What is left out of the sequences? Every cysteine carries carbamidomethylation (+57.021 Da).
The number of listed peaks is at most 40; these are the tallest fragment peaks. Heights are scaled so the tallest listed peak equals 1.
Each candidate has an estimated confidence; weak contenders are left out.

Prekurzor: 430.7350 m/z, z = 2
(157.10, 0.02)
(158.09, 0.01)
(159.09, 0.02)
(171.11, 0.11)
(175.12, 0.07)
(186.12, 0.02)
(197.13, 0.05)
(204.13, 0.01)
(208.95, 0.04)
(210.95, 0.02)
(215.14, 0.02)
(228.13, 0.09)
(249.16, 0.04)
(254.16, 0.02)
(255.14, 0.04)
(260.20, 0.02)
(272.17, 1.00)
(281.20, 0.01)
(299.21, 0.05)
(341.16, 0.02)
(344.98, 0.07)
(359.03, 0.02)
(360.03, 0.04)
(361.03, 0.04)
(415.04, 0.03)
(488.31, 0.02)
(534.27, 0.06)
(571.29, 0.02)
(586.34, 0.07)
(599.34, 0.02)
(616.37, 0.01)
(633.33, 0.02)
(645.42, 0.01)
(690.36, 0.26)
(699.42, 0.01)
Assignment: GIGVFDPR (99%)
Chemical formula: C39H61N11O11
Monoisotopic mass: 859.4552 Da
Precursor error: +0.3 ppm
Explained intensity: 73%
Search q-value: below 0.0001
Source protein: Uncharacterized protein aq_377 (aq_377, O66699)
Measured neutral mass: 859.455 Da
Peak annotations:
y1+ 175.12
y2+ 272.17
y4+ 534.27
y5+ 633.33
y6+ 690.36
b2+ 171.11
b3+ 228.13
y1-NH3+ 158.09
y2-H2O+ 254.16
y2-NH3+ 255.14
b6-H2O+ 571.29
internal-GV 157.10

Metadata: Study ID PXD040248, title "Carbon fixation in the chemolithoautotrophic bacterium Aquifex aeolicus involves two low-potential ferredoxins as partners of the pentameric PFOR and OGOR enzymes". The sample analysed here came from Aquifex aeolicus. Conditions of this sample: strain: VF5; material: cells; medium: SME mineral medium with thiosulfate under H2/CO2; time: late exponential phase; extract: total protein extract (5% SDS), S-Trap digestion. Digest: trypsin. Fragmentation was carried out by HCD, with Q Exactive as the instrument.